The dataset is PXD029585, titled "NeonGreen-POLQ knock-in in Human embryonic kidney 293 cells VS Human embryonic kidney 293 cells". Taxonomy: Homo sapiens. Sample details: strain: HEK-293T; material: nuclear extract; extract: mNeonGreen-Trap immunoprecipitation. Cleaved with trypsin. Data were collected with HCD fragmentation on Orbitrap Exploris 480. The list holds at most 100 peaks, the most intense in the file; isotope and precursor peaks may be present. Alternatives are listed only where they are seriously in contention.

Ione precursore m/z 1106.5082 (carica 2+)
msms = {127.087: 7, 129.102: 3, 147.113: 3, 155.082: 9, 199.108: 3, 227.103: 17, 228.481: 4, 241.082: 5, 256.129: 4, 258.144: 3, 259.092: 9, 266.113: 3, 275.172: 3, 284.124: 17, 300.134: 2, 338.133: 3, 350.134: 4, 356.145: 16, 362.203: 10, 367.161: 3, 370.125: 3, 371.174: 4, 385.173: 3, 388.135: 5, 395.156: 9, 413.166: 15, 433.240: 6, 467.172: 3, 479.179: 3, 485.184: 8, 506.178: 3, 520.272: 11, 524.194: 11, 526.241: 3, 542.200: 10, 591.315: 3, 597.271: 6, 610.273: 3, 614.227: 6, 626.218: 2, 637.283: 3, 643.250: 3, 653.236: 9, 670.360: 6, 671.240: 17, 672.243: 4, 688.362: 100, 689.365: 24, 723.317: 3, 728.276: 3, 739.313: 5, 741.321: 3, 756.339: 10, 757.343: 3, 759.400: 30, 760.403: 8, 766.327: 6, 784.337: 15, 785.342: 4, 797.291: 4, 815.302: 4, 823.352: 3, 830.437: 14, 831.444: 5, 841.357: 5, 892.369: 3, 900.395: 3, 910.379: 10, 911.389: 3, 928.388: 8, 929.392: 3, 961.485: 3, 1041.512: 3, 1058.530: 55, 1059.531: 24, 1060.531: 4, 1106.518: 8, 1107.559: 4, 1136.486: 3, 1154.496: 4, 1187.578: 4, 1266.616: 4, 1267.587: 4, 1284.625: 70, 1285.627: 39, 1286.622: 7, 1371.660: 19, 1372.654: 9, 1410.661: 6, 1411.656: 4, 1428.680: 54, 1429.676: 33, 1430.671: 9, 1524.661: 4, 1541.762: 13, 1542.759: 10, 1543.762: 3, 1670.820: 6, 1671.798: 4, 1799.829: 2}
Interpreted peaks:
147.113	y1
275.172	y2
362.203	y3
433.240	y4
520.272	y5
591.315	y6
688.362	y7
759.400	y8
830.437	y9
961.485	y10
1058.530	y11
1187.578	y12
1284.625	y13
1371.660	y14
1428.680	y15
1541.762	y16
1670.820	y17
155.082	b2
284.124	b3
413.166	b4
784.337	b7
841.357	b8
928.388	b9
1154.496	b11
1524.661	b15
129.102	y1-H2O
258.144	y2-NH3
1041.512	y11-NH3
1266.616	y13-H2O
1267.587	y13-NH3
1410.661	y15-H2O
266.113	b3-H2O
395.156	b4-H2O
524.194	b5-H2O
653.236	b6-H2O
766.327	b7-H2O
823.352	b8-H2O
910.379	b9-H2O
127.087	a2
256.129	a3
385.173	a4
756.339	a7
900.395	a9
199.108	int(PE-CO)
227.103	int(PE)
241.082	int(EE-H2O)
259.092	int(EE)
338.133	int(PEE-H2O)
356.145	int(PEE)
370.125	int(EEE-H2O)
371.174	int(PMAA)
388.135	int(EEE)
597.271	int(PEPMAA)
614.227	int(PEEEE)
689.365	y7 M+1
757.343	a7 M+1
760.403	y8 M+1
785.342	b7 M+1
831.444	y9 M+1
911.389	b9-H2O M+1
929.392	b9 M+1
1059.531	y11 M+1
1060.531	y11 M+2
1285.627	y13 M+1
1286.622	y13 M+2
1372.654	y14 M+1
1411.656	y15-H2O M+1
1429.676	y15 M+1
1430.671	y15 M+2
1542.759	y16 M+1
1543.762	y16 M+2
Top hit: GPEEEEIGSPEPMAAPASASQK, 99%
Calculated mass: 2211.0001 Da
Precursor mass error: +0.8 ppm
Bond coverage: 20 of 21
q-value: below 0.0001
Taxon: Homo sapiens
Neutral mass: 2211.002 Da